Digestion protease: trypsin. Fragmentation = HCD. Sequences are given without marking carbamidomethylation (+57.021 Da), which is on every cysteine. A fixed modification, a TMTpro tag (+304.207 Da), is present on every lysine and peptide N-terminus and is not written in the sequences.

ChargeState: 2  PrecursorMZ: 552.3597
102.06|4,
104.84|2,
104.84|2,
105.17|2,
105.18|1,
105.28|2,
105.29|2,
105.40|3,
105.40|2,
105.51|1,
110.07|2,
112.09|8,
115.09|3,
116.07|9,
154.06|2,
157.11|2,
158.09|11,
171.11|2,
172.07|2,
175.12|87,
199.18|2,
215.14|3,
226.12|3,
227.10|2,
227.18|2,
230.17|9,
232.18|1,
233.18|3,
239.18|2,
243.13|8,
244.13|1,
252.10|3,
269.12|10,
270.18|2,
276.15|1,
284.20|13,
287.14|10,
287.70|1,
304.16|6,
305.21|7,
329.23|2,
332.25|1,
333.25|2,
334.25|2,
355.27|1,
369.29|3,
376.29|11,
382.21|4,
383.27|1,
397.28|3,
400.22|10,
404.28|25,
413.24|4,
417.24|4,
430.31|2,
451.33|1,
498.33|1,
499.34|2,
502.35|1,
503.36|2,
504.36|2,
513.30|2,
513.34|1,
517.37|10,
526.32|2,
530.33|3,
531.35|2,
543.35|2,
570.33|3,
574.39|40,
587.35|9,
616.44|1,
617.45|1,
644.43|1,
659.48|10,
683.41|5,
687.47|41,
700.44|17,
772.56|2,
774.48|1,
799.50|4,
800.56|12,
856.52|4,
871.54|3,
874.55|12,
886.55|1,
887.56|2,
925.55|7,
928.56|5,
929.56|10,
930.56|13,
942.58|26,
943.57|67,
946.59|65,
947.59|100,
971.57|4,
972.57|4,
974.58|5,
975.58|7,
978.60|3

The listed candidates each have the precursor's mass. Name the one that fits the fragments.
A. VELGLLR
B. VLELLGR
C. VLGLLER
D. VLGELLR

C
Matching the b and y ions to the spectrum gives 3 for A, 5 for B, 11 for C and 7 for D.

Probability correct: 0.99
Matched peaks: E immonium 102.06, R-NH3 immonium 112.09, y1-H2O 157.11, y1-NH3 158.09, y1 175.12, LGL internal 284.20, y2-NH3 287.14, y2 304.16, whole tag 305.21, a1 376.29, LGLL internal 397.28, y3-NH3 400.22, b1 404.28, GLLE internal 413.24, y3 417.24, y4-NH3 513.30, b2 517.37, y4 530.33, parent-H2O²⁺ 543.35, y5-NH3 570.33, b3 574.39, y5 587.35, a4 659.48, y6-NH3 683.41, b4 687.47, y6 700.44, a5 772.56, b5 800.56